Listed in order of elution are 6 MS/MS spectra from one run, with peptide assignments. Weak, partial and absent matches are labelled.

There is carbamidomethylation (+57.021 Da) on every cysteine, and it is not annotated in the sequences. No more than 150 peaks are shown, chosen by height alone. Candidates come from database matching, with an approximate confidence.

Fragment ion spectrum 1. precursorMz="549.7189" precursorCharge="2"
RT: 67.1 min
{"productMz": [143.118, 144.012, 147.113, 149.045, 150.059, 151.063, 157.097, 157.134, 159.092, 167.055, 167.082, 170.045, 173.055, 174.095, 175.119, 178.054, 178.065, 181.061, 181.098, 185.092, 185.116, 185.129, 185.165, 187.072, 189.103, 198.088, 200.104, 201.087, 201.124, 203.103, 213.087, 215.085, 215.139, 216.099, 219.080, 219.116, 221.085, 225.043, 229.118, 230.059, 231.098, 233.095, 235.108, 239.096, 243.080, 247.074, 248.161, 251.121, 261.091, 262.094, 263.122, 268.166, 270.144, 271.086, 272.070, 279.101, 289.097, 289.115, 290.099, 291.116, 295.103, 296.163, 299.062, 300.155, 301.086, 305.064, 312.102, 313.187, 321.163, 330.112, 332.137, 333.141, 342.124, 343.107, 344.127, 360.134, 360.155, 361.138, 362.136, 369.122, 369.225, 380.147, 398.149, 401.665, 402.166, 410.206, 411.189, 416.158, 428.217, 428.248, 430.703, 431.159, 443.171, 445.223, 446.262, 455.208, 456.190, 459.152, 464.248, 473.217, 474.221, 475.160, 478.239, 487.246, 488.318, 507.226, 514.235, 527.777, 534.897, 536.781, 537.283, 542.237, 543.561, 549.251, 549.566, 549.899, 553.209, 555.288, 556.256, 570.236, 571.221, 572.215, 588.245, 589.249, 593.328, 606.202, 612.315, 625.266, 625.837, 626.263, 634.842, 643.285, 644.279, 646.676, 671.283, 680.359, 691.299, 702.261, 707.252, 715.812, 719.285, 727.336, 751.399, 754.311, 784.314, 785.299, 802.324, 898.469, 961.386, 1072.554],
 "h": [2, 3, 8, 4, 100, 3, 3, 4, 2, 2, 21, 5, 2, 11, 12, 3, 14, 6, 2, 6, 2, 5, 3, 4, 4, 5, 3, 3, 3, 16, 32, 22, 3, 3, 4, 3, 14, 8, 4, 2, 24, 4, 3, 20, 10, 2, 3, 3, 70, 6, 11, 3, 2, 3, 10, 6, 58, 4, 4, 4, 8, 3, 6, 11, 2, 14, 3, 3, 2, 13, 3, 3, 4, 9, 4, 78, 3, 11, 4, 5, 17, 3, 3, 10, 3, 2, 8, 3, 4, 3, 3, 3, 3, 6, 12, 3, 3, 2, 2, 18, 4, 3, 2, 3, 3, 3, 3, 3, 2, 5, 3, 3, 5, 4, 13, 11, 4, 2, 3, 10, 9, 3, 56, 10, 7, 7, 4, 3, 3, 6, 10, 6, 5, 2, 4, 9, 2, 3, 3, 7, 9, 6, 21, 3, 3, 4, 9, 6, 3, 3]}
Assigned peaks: y1 at 150.059; y2 at 279.101; y3 at 380.147; b2 at 289.097; b3 at 360.134; b4 at 473.217; b5 at 588.245; b6 at 719.285; y2-H2O at 261.091; y3-H2O at 362.136; b2-H2O at 271.086; b2-NH3 at 272.070; b3-H2O at 342.124; b3-NH3 at 343.107; b4-H2O at 455.208; b4-NH3 at 456.190; b5-H2O at 570.236; b5-NH3 at 571.221; b6-NH3 at 702.261; b7-H2O at 802.324; a3 at 332.137; a4 at 445.223; AL-CO internal at 157.134; AL internal at 185.129; QA internal at 200.104; LD-CO internal at 201.124; TE-CO internal at 203.103; TE-H2O internal at 213.087; MT-H2O internal at 215.085; DM-CO internal at 219.080; LD internal at 229.118; TE internal at 231.098; MT internal at 233.095; DM internal at 247.074; ALD internal at 300.155; QAL internal at 313.187; QALD internal at 428.217; y1 M+1 at 151.063; y2-H2O M+1 at 262.094; b2 M+1 at 290.099; b3 M+1 at 361.138; b4 M+1 at 474.221; b5 M+1 at 589.249
Putative peptide: CQALDMTEM
Confidence: secure
Backbone bonds with an ion: 7 of 8; Residues whose order the peaks leave open: C1-Q2

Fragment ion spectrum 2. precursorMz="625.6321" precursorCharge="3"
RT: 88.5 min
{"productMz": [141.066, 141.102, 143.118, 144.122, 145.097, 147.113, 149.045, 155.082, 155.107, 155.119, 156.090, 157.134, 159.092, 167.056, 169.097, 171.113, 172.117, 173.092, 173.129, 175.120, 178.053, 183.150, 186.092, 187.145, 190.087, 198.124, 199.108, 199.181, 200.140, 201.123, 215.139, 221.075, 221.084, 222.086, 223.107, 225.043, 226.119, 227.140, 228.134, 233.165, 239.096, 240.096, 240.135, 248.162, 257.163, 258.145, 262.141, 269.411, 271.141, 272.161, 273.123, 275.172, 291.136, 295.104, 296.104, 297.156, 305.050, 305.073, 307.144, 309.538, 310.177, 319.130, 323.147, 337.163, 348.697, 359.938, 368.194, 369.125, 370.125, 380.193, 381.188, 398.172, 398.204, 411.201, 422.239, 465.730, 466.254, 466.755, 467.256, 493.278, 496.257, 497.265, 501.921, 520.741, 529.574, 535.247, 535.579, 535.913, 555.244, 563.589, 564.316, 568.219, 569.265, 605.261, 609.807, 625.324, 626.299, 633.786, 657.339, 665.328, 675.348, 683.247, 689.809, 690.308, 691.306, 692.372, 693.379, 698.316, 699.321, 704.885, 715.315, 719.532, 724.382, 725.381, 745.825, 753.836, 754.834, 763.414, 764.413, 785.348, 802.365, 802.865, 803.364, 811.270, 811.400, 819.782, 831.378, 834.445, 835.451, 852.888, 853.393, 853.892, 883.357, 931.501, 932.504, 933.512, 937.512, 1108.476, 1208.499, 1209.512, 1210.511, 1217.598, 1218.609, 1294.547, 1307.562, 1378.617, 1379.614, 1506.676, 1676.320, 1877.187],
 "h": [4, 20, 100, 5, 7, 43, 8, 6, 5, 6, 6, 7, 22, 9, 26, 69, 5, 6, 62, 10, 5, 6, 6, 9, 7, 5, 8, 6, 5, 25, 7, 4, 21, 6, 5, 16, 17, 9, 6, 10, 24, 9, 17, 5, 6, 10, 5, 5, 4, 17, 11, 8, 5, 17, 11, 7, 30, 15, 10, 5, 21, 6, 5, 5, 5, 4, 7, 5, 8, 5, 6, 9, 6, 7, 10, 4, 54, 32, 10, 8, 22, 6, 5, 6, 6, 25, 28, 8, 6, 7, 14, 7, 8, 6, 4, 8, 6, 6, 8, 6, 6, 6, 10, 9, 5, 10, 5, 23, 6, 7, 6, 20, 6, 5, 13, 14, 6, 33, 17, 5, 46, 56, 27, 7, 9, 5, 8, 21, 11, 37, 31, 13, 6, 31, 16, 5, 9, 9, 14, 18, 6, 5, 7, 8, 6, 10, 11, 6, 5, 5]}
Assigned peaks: -
Putative peptide: unknown

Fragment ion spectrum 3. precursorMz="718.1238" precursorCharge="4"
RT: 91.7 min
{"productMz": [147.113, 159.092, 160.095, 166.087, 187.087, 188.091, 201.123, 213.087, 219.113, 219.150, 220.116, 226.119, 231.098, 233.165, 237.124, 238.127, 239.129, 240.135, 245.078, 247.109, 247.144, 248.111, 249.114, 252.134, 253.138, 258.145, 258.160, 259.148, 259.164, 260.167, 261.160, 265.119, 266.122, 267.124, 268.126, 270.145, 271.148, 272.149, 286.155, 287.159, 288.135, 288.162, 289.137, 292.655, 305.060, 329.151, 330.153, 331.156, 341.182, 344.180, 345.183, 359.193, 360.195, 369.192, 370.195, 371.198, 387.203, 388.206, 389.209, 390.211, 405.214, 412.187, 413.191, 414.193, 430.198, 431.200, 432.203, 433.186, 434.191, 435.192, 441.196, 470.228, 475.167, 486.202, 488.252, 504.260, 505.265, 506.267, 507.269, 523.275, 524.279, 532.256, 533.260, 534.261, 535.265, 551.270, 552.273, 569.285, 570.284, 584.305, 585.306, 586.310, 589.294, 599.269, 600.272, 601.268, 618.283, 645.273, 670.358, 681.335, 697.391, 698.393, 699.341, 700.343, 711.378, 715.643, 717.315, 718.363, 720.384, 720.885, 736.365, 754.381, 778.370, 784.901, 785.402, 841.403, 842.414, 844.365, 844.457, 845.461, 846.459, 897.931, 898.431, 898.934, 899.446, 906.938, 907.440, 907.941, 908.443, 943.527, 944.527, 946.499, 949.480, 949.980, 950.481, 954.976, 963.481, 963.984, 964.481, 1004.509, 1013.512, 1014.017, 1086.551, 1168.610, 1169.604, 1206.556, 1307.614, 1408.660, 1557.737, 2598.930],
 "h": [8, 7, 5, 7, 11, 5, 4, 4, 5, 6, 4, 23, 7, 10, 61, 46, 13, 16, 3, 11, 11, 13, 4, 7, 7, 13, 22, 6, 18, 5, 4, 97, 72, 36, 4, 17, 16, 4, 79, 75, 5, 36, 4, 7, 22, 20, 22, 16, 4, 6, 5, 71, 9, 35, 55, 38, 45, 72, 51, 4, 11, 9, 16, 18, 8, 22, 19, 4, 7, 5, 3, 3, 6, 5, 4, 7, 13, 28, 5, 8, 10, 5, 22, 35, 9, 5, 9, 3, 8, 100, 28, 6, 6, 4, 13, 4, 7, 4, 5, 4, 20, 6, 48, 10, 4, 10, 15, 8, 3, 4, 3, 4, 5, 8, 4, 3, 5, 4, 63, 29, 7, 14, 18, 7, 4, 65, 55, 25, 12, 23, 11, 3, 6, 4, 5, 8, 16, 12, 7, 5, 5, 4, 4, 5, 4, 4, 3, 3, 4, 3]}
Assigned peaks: y1 at 147.113; y3 at 359.193; y5 at 584.305; y5^2+ at 292.655; y6 at 697.391; y7 at 844.457; y8 at 943.527; b2 at 258.145; b3 at 405.214; b4 at 506.267; b6 at 754.381; b7 at 841.403; b10 at 1168.610; b13^2+ at 720.384; b14^2+ at 784.901; b16^2+ at 906.938; b17^2+ at 963.481; b19^2+ at 1086.551; y3-H2O at 341.182; y4-NH3 at 470.228; b2-H2O at 240.135; b3-H2O at 387.203; b4-H2O at 488.252; b5-H2O at 589.294; b6-H2O at 736.365; b13-H2O^2+ at 711.378; b16-H2O^2+ at 897.931; b16-NH3^2+ at 898.431; b17-NH3^2+ at 954.976; b18-NH3^2+ at 1004.509; LTE internal at 344.180; TEED internal at 475.167; y3 M+1 at 360.195; b4 M+1 at 507.269; y5 M+1 at 585.306; y5 M+2 at 586.310; y6 M+1 at 698.393; b13^2+ M+1 at 720.885; b14^2+ M+1 at 785.402; b7 M+1 at 842.414; y7 M+1 at 845.461; y7 M+2 at 846.459; b16-NH3^2+ M+1 at 898.934; b16^2+ M+1 at 907.440; b16^2+ M+2 at 907.941; b16^2+ M+3 at 908.443; y8 M+1 at 944.527; b17^2+ M+1 at 963.984; b17^2+ M+2 at 964.481; b10 M+1 at 1169.604
Putative peptide: EKFTTFSKAQGLTEEDIVFLPQPDK via the M+1 peak
Confidence: secure
Backbone bonds with an ion: 15 of 24; Residues whose order the peaks leave open: E1-K2, T5-F6, K8-Q10, G11-T13, E15-D16, P21-Q22, P23-D24

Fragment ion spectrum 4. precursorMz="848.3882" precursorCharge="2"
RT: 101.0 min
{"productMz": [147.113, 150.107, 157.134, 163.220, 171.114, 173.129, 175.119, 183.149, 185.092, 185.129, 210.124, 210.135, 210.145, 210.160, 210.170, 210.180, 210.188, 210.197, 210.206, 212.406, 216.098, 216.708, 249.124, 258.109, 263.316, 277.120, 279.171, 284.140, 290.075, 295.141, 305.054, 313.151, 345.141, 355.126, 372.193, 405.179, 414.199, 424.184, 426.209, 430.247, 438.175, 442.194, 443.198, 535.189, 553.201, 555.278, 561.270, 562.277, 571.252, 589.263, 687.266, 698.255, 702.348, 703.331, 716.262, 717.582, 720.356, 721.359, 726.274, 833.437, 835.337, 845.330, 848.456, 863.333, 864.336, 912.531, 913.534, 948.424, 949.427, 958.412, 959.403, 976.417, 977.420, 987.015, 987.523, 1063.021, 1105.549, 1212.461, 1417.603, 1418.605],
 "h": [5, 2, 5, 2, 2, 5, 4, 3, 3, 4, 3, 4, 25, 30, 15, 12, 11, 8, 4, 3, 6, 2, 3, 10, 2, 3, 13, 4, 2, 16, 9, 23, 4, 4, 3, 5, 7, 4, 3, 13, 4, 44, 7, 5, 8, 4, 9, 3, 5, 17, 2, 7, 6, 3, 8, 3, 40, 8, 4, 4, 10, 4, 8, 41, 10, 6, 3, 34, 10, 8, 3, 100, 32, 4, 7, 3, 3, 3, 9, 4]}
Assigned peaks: y2 at 279.171; y6 at 720.356; y7 at 833.437; b5 at 438.175; b6 at 553.201; b7 at 716.262; b8 at 863.333; b9 at 976.417; b13 at 1417.603; y6-H2O at 702.348; y6-NH3 at 703.331; b6-H2O at 535.189; b7-H2O at 698.255; b8-H2O at 845.330; b9-H2O at 958.412; a8 at 835.337; a9 at 948.424; PSQ-H2O internal at 295.141; PSQ internal at 313.151; SQE internal at 345.141; QEF internal at 405.179; PSQE internal at 442.194; PSQEF internal at 589.263; PSQE internal M+1 at 443.198; y6 M+1 at 721.359; b8 M+1 at 864.336; a9 M+1 at 949.427; b9 M+1 at 977.420; b13 M+1 at 1418.605
Putative peptide: HGAGDDYFIPSQEFL
Confidence: probable
Backbone bonds with an ion: 6 of 14; Residues whose order the peaks leave open: H1-D5, P10-E13, F14-L15

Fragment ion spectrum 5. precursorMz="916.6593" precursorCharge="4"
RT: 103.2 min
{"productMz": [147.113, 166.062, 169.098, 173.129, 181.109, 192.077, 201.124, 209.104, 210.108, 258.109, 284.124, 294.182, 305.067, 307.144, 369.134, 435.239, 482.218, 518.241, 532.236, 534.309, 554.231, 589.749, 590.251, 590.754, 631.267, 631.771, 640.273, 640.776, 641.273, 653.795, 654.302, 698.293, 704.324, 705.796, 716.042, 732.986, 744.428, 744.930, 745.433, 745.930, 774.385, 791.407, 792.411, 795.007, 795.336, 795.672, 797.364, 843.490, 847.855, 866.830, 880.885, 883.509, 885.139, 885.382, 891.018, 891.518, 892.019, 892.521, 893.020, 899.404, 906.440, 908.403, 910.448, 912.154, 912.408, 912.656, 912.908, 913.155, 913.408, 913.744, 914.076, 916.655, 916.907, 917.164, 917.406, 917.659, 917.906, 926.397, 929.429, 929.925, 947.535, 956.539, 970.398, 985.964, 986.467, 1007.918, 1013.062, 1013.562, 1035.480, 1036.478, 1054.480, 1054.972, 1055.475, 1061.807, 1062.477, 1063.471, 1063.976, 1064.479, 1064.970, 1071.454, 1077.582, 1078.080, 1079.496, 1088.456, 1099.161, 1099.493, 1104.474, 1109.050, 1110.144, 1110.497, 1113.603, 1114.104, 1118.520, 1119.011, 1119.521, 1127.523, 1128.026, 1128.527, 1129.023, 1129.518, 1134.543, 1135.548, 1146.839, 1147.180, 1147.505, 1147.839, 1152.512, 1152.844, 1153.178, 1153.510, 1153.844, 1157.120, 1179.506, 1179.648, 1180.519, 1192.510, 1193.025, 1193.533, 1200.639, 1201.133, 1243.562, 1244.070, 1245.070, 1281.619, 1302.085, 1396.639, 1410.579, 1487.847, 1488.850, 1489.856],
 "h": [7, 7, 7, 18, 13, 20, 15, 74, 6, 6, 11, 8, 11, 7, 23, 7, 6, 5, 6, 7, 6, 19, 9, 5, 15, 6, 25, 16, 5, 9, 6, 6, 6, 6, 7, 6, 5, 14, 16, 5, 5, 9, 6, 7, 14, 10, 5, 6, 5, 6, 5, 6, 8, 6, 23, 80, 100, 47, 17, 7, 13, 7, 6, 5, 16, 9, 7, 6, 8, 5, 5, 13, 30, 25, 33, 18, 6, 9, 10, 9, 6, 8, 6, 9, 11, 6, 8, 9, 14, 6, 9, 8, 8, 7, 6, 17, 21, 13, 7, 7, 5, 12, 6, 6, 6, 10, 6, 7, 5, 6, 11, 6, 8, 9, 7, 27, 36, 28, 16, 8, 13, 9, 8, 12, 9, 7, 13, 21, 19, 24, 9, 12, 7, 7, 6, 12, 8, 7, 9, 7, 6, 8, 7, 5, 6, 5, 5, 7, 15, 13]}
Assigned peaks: -
Putative peptide: no confident match

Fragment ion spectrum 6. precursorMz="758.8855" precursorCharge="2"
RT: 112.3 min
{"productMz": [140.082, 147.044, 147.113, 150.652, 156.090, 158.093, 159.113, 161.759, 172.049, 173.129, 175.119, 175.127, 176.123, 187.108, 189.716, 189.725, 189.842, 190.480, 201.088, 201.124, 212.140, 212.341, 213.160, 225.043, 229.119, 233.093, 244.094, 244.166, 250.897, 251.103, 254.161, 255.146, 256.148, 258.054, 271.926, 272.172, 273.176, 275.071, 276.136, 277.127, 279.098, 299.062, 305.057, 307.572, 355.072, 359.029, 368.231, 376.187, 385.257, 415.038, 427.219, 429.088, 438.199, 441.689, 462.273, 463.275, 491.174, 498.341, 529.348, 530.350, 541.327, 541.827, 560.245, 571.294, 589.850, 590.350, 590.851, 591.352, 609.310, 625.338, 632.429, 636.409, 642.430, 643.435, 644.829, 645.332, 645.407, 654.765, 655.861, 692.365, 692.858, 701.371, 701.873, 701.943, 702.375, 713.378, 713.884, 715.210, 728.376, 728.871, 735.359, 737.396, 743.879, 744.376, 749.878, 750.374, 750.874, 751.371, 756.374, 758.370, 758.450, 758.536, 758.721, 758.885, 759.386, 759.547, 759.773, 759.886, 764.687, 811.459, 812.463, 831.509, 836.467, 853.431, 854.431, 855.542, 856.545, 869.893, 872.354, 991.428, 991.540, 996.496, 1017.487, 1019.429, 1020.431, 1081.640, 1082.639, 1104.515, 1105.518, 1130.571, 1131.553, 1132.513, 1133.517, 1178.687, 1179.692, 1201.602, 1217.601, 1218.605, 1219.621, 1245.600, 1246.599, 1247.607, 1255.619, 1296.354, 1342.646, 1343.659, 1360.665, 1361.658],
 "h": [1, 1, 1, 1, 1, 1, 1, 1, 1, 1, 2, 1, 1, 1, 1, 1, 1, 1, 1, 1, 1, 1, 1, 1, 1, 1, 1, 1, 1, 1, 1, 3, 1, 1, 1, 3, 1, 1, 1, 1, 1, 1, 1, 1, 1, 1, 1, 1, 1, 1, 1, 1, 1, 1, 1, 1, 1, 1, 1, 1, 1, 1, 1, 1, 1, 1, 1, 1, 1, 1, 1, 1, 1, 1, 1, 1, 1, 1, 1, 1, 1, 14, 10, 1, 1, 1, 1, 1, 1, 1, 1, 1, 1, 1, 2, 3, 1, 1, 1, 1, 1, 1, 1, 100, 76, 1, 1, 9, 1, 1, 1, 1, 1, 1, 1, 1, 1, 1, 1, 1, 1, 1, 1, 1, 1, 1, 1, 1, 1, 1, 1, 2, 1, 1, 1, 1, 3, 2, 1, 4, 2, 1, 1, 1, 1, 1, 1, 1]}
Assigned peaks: -
Putative peptide: no peptide assigned

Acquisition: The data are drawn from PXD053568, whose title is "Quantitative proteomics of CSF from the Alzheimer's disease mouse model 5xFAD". Biological source: Mus musculus. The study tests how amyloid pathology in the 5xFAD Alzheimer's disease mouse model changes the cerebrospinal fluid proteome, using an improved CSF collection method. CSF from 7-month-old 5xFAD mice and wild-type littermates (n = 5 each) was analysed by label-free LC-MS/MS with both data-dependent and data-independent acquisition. Recorded for this sample: material: cerebrospinal fluid. Digestion: trypsin. For these measurements the instrument was Q Exactive HF and fragmentation was done by HCD.